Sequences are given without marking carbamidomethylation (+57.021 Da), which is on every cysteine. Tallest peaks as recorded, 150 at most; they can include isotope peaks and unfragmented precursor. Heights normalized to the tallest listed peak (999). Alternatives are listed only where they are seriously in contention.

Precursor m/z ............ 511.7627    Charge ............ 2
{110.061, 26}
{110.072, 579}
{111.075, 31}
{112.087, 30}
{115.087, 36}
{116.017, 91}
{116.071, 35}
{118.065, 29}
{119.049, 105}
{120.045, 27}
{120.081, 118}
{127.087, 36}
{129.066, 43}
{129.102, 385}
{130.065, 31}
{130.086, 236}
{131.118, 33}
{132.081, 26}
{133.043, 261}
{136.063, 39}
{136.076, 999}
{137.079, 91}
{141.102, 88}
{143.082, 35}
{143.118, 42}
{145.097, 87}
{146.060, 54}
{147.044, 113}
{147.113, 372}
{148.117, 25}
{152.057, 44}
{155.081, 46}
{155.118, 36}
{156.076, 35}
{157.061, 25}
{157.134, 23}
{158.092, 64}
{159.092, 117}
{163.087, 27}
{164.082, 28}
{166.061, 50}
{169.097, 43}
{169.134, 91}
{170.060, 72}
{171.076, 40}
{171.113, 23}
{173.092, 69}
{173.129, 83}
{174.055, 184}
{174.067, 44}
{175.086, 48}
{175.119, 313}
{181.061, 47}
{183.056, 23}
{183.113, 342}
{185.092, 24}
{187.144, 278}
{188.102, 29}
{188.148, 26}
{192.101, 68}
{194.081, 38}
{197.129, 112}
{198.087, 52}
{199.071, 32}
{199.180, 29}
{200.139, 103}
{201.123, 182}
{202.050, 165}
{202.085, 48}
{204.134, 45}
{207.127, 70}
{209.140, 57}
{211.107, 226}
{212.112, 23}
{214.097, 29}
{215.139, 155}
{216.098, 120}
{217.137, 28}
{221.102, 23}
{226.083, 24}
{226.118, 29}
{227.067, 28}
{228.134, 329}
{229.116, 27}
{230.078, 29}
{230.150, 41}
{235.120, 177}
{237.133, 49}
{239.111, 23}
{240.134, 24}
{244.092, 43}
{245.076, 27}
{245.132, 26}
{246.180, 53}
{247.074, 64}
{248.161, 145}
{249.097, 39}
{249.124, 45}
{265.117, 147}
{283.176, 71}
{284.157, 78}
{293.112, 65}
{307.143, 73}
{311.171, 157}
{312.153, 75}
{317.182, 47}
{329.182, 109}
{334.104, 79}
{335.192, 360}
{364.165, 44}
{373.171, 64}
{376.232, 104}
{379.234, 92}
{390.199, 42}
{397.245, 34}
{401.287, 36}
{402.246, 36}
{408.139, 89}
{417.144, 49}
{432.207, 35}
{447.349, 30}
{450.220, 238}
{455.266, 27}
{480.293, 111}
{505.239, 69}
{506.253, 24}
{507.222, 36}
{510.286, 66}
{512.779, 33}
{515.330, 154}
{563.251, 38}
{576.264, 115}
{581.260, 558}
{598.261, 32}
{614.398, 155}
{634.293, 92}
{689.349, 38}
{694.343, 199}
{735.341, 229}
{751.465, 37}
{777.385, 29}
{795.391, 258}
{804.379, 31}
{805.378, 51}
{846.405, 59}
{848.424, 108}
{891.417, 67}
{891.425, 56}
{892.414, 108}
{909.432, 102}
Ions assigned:
mz,ion
129.102,y1-H2O
130.086,y1-NH3
147.113,y1
148.117,y1 13C
200.139,a2
211.107,b2-NH3
212.112,b2-NH3 13C
228.134,b2
230.150,y2-H2O
248.161,y2
311.171,b3-H2O
312.153,b3-NH3
317.182,y3-H2O
329.182,b3
334.104,internal-MDS
335.192,y3
432.207,y4-H2O
450.220,y4
563.251,y5-H2O
581.260,y5
694.343,y6
777.385,y7-H2O
795.391,y7
891.425,y8-H2O
892.414,y8-NH3
909.432,y8
Leading candidate: LNTIMDSTK
Estimated confidence: 99%
Mass error: -0.5 ppm | Explained intensity: 30% | Backbone bonds with an ion: 8 of 8 | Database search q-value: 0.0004 | Order not fixed by the main ion series: none

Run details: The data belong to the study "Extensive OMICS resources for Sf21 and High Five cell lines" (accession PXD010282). Species in the dataset: Spodoptera frugiperda and Trichoplusia ni. Sample conditions: strain: Sf21; material: cells; extract: tryptic peptides, high pH reversed-phase prefractionated; method: MaxQuant Andromeda peak list, HCD FTMS. The sample was digested using trypsin. The software merged each recognised isotope cluster into one peak at charge 1.